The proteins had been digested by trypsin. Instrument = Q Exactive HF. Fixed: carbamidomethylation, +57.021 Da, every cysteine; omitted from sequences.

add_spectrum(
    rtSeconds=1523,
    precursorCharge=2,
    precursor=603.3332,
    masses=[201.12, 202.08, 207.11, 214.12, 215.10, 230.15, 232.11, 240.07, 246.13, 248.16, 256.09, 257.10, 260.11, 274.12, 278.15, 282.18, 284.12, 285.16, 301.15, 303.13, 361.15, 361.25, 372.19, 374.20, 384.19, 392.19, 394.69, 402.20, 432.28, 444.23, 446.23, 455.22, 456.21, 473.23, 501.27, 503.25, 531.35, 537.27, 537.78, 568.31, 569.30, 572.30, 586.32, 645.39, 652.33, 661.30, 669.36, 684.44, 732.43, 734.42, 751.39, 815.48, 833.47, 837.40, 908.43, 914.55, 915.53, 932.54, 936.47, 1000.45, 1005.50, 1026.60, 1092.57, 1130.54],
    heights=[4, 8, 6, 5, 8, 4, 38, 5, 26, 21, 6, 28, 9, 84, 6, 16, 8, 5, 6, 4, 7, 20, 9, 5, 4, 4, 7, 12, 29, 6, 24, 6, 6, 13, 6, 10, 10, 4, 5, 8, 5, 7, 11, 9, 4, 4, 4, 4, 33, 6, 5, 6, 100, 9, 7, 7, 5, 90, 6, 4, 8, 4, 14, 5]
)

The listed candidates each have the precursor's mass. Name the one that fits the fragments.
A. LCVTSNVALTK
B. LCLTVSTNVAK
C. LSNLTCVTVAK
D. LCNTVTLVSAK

Choice A (LCVTSNVALTK).

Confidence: very strong
Ion assignments: int. VT (201.12) | int. SN (202.08) | int. NV (214.12) | y2-H2O (230.15) | int. CV-CO (232.11) | a2 (246.13) | y2 (248.16) | int. CV (260.11) | b2 (274.12) | int. NVA (285.16) | int. SNV (301.15) | int. TSN (303.13) | int. CVT (361.15) | y3 (361.25) | int. SNVA (372.19) | int. VTSN (402.20) | y4 (432.28) | y5 (531.35) | y10-H2O 2+ (537.78) | y6 (645.39) | y7 (732.43) | y8 (833.47) | y9 (932.54) | y10 (1092.57)